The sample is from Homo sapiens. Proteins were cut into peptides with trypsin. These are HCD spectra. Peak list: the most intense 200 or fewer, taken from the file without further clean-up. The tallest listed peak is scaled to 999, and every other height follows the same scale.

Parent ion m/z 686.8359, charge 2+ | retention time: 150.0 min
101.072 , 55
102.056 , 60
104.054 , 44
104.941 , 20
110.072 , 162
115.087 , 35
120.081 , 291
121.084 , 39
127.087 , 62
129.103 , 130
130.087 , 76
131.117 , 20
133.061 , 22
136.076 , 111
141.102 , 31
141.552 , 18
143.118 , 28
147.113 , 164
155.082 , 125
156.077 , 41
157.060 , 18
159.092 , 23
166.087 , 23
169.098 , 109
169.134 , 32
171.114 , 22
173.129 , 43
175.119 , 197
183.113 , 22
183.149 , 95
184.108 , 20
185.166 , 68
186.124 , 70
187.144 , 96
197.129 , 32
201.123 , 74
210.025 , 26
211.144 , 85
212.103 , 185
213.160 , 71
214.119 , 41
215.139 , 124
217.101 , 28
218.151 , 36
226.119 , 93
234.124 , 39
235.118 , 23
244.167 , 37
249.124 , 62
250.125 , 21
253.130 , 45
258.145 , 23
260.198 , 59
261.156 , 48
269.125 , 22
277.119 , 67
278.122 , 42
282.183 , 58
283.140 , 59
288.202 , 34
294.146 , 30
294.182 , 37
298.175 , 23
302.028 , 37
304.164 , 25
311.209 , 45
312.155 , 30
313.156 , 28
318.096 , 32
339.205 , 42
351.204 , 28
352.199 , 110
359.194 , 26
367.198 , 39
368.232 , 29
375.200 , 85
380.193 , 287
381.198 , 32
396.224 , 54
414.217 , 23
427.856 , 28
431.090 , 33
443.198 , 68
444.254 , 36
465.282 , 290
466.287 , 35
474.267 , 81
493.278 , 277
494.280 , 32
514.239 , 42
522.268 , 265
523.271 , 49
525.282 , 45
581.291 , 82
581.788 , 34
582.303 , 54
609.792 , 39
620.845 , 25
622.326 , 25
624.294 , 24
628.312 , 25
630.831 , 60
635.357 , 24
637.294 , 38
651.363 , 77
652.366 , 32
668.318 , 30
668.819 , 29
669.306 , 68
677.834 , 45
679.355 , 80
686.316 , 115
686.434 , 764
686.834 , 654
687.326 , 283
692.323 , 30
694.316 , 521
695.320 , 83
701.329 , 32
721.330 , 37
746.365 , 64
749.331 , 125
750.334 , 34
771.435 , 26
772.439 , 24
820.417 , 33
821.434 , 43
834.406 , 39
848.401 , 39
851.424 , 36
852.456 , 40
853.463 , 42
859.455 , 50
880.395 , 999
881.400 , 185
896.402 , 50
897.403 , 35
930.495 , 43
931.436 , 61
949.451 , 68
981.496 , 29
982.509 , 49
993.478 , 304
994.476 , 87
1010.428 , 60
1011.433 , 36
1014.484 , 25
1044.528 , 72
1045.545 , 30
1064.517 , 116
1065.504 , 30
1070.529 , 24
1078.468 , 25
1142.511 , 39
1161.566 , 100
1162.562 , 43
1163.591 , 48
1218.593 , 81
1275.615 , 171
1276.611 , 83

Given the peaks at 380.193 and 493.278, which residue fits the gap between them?
They sit 113.085 apart, and that matches leucine or isoleucine (L/I) (residue mass 113.084).

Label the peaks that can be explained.
175.119: y1, 304.164: y2, 522.268: y4, 637.294: y5, 694.316: y6, 880.395: y7, 993.478: y8, 1064.517: y9, 1161.566: y10, 581.291: y10++, 1218.593: y11, 609.792: y11++, 1275.615: y12, 155.082: b2, 212.103: b3, 380.193: b5, 493.278: b6, 679.355: b7, 127.087: a2, 184.108: a3, 352.199: a5, 465.282: a6, 651.363: a7, 677.834: parent-H2O++, 686.834: parent++, 141.102: internal PA-CO, 169.098: internal PA, 226.119: internal GPA, 249.124: internal FE-CO, 277.119: internal FE, 282.183: internal PAL, 283.140: internal GGPA, 339.205: internal GPAL, 525.282: internal PALWG, 102.056: E immonium, 120.081: F immonium, 159.092: W immonium, 121.084: F immonium iso1, 250.125: internal FE-CO iso1, 381.198: b5 iso1, 466.287: a6 iso1, 494.280: b6 iso1, 523.271: y4 iso1, 581.788: y10++ iso1, 652.366: a7 iso1, 695.320: y6 iso1, 881.400: y7 iso1, 994.476: y8 iso1, 1162.562: y10 iso1, 1276.611: y12 iso1

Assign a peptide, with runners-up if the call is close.
PGGPALWGDAFER
Estimated probability: 0.99
Also possible: n/a

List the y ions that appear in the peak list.
y1, y2, y4, y5, y6, y7, y8, y9, y10, y11 and y12.

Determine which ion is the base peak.
The signal at m/z 880.395 is annotated y7: the last 7 residues (WGDAFER), charge 1+.

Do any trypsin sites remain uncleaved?
Count: 0.

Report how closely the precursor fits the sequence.
The calculated value is m/z 686.8359, and the resulting error is +0.1 ppm.